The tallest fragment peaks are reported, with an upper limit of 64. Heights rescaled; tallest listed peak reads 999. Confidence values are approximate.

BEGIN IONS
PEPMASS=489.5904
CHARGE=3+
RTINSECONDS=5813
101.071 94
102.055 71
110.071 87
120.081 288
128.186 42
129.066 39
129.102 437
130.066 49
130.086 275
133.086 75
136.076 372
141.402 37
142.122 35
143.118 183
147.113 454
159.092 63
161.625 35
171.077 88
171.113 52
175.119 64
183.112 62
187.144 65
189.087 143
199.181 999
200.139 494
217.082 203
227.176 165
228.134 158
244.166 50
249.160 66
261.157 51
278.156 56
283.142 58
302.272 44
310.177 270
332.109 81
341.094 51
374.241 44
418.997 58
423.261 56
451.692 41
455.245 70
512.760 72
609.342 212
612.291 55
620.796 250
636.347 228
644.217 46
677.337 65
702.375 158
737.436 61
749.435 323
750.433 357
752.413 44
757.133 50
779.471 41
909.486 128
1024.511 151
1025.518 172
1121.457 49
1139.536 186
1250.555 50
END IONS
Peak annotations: 147.113: y(1) +K | 310.177: y(2) +Y | 423.261: y(3) +L | 609.342: y(4) +W | 737.436: y(5) +K | 909.486: y(7) +GN[+0.9840] | 455.245: y(7)^2 | 1024.511: y(8) +D | 512.760: y(8)^2 | 1139.536: y(9) +D | 620.796: y(10)^2 +T | 677.337: y(11)^2 +L | 227.176: b(2) +LL | 129.102: y(1)-18 | 130.086: y(1)-17 | 199.181: a(2) | 189.087: int TD-28 | 217.082: int TD | 332.109: int TDD | 136.076: Imm-Y | 159.092: Imm-W | 1025.518: y(8) 13C
Candidates:
1. LLTDDGN[+0.9840]KWLYK | almost certain
Formula: C68H103N15O21; Precursor mass error: +2.8 ppm; Bonds covered: 10 of 11; Protein: 26S proteasome non-ATPase regulatory subunit 2 (PSMD2, Q13200); Protein positions: 390-401; Residues whose order the peaks leave open: G6-N7

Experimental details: This sample is of Homo sapiens origin. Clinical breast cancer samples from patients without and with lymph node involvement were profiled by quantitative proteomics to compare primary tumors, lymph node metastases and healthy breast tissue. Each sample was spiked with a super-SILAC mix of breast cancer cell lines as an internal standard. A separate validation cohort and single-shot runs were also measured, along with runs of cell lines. Conditions of this sample: strain: MCF7; material: cell line. Proteins were subjected to digestion with trypsin. Precursor fragmentation: HCD.